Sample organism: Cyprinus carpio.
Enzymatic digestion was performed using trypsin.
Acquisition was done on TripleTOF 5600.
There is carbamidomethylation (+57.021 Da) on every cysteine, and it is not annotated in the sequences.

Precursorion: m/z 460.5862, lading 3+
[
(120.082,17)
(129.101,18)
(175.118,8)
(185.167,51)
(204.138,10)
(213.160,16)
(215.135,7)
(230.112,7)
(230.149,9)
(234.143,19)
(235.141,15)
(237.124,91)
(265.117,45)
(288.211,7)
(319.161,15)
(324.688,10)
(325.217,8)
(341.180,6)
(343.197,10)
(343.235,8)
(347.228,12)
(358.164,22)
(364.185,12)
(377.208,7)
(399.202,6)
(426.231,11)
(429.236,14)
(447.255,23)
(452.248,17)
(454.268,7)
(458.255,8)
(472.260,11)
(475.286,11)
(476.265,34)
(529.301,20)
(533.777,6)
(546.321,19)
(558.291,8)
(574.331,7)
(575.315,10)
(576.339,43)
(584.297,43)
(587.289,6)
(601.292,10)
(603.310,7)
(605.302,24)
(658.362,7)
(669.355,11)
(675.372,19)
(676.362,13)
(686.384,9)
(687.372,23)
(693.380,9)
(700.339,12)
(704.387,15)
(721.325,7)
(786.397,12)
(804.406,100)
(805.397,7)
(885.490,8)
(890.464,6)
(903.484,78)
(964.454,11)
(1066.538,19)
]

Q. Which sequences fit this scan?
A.
  VITYVEEVKDGK	99%

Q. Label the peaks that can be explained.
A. 129.101 -> y1-H2O | 185.167 -> a2 | 204.138 -> y2 | 213.160 -> b2 | 237.124 -> internal-TY-CO | 265.117 -> internal-TY | 319.161 -> y3 | 343.197 -> internal-VKD | 358.164 -> internal-VEE | 364.185 -> internal-TYV | 447.255 -> y4 | 452.248 -> y8++ | 529.301 -> y5-NH3 | 533.777 -> y9++ | 546.321 -> y5 | 576.339 -> b5 | 584.297 -> y10++ | 675.372 -> y6 | 687.372 -> b6-H2O | 786.397 -> y7-H2O | 804.406 -> y7 | 903.484 -> y8 | 1066.538 -> y9

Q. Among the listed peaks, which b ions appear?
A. b2 and b5.

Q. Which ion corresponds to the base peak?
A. m/z 804.406 corresponds to y7, i.e. the last 7 residues (EEVKDGK), charge 1+.